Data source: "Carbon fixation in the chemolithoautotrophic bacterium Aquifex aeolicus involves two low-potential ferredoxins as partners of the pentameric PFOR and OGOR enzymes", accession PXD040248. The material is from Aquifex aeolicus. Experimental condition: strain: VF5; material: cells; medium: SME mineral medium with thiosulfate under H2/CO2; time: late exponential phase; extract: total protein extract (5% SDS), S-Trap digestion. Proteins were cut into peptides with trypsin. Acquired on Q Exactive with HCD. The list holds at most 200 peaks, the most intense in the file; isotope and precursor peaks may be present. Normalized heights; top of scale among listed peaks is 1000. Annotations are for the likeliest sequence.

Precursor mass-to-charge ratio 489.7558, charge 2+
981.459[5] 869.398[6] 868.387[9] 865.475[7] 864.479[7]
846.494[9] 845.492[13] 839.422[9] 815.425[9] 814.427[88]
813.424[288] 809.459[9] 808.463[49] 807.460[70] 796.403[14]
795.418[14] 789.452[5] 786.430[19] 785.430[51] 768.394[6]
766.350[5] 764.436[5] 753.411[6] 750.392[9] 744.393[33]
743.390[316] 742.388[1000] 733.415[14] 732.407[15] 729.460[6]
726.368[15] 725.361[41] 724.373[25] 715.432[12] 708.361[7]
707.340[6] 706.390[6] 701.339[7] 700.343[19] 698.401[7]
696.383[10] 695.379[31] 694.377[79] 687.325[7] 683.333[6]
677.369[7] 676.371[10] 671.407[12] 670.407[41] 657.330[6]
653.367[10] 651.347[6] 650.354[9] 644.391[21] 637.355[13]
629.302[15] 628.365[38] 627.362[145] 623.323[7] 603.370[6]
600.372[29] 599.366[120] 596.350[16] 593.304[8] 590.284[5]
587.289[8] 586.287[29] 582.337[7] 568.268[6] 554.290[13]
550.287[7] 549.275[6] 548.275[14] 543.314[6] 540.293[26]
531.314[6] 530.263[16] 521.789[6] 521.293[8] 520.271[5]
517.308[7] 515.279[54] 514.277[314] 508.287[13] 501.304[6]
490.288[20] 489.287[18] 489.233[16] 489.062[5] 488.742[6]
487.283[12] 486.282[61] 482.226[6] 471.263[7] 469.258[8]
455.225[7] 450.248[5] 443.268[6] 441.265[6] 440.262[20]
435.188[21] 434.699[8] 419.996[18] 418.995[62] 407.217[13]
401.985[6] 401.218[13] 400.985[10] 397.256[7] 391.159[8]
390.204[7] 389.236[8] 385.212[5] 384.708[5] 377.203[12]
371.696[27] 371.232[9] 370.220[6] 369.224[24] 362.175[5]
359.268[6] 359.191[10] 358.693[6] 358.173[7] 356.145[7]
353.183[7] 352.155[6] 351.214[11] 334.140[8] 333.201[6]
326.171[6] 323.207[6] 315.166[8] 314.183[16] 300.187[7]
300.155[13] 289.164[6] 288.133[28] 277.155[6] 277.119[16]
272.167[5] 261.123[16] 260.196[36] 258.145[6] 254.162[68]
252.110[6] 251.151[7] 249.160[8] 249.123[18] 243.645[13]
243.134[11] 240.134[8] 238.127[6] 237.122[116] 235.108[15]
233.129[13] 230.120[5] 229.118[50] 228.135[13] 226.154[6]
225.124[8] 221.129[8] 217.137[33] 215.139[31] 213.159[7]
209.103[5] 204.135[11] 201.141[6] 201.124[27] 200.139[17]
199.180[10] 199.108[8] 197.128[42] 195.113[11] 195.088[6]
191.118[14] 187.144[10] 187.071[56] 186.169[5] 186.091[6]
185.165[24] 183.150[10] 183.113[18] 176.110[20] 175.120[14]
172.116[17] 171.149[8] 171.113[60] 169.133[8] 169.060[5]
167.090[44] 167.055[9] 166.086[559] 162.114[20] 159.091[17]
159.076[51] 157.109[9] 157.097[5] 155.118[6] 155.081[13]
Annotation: 166.086 y_1 +F; 237.122 y_2 +A; 352.155 y_3 +D; 254.162 b_2 +RP; 351.214 b_3 +P; 514.277 b_4 +Y; 627.362 b_5 +I; 314.183 b_5^2; 742.388 b_6 +D; 371.696 b_6^2; 813.424 b_7 +A; 407.217 b_7^2; 334.140 y_3-H2O; 707.340 y_6-H2O; 333.201 b_3-H2O; 724.373 b_6-H2O; 795.418 b_7-H2O; 796.403 b_7-NH3; 486.282 a_4; 599.366 a_5; 785.430 a_7; 159.076 internal-DA-CO; 187.071 internal-DA; 195.113 internal-PP; 201.124 internal-ID-CO; 229.118 internal-ID; 233.129 internal-PY-CO; 249.160 internal-YI-CO; 261.123 internal-PY; 277.155 internal-YI; 300.155 internal-IDA; 358.173 internal-PPY; 471.263 internal-PPYI; 489.233 internal-PYID; 586.287 internal-PPYID; 167.090 y_1 M+1; 230.120 internal-ID M+1; 238.127 y_2 M+1; 487.283 a_4 M+1; 515.279 b_4 M+1; 587.289 internal-PPYID M+1; 600.372 a_5 M+1; 628.365 b_5 M+1; 743.390 b_6 M+1; 744.393 b_6 M+2; 786.430 a_7 M+1; 814.427 b_7 M+1; 815.425 b_7 M+2
ID: RPPYIDAF, confident
Modifications: none | Formula: C47H67N11O12 | Mass error: -0.0 ppm | Explained intensity: 66% | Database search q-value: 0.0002 | From protein: Superoxide dismutase [Fe] (sodB, O67470) | Position in protein: 178-185 | Species: Aquifex aeolicus | Order not shown by the fragments: R1-P2